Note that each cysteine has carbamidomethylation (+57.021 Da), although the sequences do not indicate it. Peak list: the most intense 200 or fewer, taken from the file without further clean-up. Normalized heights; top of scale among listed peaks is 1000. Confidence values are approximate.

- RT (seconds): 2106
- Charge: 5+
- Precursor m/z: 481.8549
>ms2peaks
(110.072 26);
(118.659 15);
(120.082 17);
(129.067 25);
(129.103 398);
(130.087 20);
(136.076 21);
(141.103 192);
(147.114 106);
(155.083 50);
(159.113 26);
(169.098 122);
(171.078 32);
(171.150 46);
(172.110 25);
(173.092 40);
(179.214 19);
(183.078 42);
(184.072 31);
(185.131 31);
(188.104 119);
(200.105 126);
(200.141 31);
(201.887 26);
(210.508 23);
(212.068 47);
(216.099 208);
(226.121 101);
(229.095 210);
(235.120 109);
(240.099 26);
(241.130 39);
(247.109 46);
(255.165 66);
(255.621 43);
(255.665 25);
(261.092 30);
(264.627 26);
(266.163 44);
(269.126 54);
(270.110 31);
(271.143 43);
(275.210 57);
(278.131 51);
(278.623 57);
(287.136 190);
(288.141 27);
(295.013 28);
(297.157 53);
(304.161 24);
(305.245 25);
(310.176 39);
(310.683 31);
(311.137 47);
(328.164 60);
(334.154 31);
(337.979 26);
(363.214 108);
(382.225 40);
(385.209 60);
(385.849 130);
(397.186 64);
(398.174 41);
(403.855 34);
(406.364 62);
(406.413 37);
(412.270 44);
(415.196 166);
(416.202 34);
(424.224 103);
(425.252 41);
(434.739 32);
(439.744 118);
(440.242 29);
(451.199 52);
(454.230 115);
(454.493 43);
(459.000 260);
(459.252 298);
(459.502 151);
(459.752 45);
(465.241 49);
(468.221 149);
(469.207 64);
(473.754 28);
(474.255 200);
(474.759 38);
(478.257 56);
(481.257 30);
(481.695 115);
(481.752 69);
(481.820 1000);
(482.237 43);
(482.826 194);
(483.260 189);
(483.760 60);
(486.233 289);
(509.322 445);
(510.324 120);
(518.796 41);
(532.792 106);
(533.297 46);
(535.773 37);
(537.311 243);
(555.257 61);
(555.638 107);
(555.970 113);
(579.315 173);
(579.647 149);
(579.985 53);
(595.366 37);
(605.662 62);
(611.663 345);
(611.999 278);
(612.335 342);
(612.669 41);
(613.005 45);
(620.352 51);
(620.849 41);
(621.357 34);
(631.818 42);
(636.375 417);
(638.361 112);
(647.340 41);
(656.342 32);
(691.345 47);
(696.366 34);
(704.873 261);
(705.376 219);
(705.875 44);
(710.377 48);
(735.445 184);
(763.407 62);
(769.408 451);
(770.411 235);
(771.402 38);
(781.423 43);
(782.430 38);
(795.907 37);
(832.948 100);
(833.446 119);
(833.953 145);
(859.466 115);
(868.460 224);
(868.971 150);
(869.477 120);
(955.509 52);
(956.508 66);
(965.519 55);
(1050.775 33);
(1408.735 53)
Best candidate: NTAQASPAGAKPGIADSVMEPHKK [0.99]
Elemental formula: C102H169N31O34S; Error: +8.8 ppm; Share of listed intensity explained: 54%; Bond coverage: 18 of 23; Precursor neutral mass: 2404.238 Da
Annotated peaks:
| m/z | ion |
|---|---|
| 769.408 | y6+ |
| 509.322 | y4+ |
| 129.103 | y1-H2O+ |
| 611.663 | y18+++ |
| 612.335 | y18+++ 13C2 |
| 486.233 | b5+ |
| 611.999 | y18+++ 13C |
| 704.873 | y13++ |
| 770.411 | y6+ 13C |
| 705.376 | y13++ 13C |
| 216.099 | b2+ |
| 141.103 | internal PA-CO |
| 287.136 | b3+ |
| 579.315 | y17+++ |
| 415.196 | b4+ |
| 468.221 | b5-H2O+ |
| 579.647 | y17+++ 13C |
| 833.953 | y16++ 13C2 |
| 200.105 | internal AQ |
| 169.098 | internal PA |
| 510.324 | y4+ 13C |
| 188.104 | a2+ |
| 833.446 | y16++ 13C |
| 454.230 | internal PGIAD |
| 859.466 | y17-H2O++ |
| 555.970 | y16+++ 13C |
| 638.361 | y5+ |
| 235.120 | internal PH |
| 363.214 | internal PHK |
| 555.638 | y16+++ |
| 147.114 | y1+ |
| 226.121 | internal PAG |
| 832.948 | y16++ |
| 255.165 | y4++ |
| 397.186 | b4-H2O+ |
| 469.207 | b5-NH3+ |
| 555.257 | b6-H2O+ |
| 385.209 | y6++ |
| 275.210 | y2+ |
| 478.257 | y8++ |
| 269.126 | b3-H2O+ |
| 297.157 | internal PAGA |
| 1408.735 | y13+ |
| 579.985 | y17+++ 13C2 |
| 955.509 | y8+ |
| 620.352 | y5-H2O+ |
| 155.083 | internal PG |
| 266.163 | internal HK |
| 412.270 | y3+ |
| 705.875 | y13++ 13C2 |
| 271.143 | internal AQA |
| 425.252 | internal PAGAK |
| 612.669 | y18+++ 13C3 |
| 398.174 | b4-NH3+ |
| 647.340 | y12-H2O++ |
| 173.092 | internal TA |
| 535.773 | y9++ |
| 416.202 | b4+ 13C |
| 621.357 | y5-H2O+ 13C |
| 696.366 | y13-NH3++ |
| 434.739 | y7++ |
| 656.342 | y12++ |
| 185.131 | internal IA |
| 270.110 | b3-NH3+ |
| 200.141 | internal AK |
| 310.683 | y5-H2O++ |
| 261.092 | internal ME |
| 288.141 | b3+ 13C |
| 110.072 | imm. H |
| 255.665 | y4++ 13C |
| 172.110 | internal AQ-CO |
| 129.067 | internal AG |
| 130.087 | y1-NH3+ |

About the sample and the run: The sample is from Homo sapiens. The peptides come from proteins digested with trypsin. The technique used to fragment the peptides was HCD.